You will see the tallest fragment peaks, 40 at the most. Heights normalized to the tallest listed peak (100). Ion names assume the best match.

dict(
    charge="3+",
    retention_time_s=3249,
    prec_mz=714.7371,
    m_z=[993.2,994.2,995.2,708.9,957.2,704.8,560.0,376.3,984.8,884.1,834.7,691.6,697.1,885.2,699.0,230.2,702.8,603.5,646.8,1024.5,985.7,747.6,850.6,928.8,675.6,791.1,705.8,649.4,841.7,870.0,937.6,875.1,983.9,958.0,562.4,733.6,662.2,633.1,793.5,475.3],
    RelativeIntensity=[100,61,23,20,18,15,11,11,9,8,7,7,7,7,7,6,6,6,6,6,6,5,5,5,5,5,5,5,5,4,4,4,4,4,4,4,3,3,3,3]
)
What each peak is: y1 +K[TMT6plex] (376.3), y2 +V (475.3), y3 +S (562.4), y4 +S (649.4), y6 +GS (793.5), y7 +G (850.6), y8 +S (937.6), y9 +S (1024.5), y10^2 +K[TMT6plex] (691.6), y14^2 (841.7), y16^2 +SS (928.8), b6 (662.2), b8^2 +VK[TMT6plex] (560.0), b9^2 +S (603.5), b10^2 +S (646.8), b11^2 +G (675.6), b13^2 +GS (747.6), b14^2 +S (791.1), b15^2 +S (834.7), b16^2 +V (884.1), precursor-H2O^3 (708.9)
ID: [TMT6plex]-GSSSGGVK[TMT6plex]SSGGSSSVK[TMT6plex] (near certain, 99%)
Calculated mass: 2141.1897 Da | Precursor error: -0.1 ppm | Cleavages seen: 12 of 16 | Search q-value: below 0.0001 | Taxon: Homo sapiens | Residues whose order the peaks leave open: S4-G6, G12-S13

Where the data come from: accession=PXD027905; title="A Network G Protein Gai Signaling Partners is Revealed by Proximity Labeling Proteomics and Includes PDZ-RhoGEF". In terms of species, the sample is from Homo sapiens. The digesting enzyme was trypsin. Spectra were acquired by CID fragmentation; the instrument was Orbitrap Fusion. The fragment scans are low resolution (about ±0.5 m/z).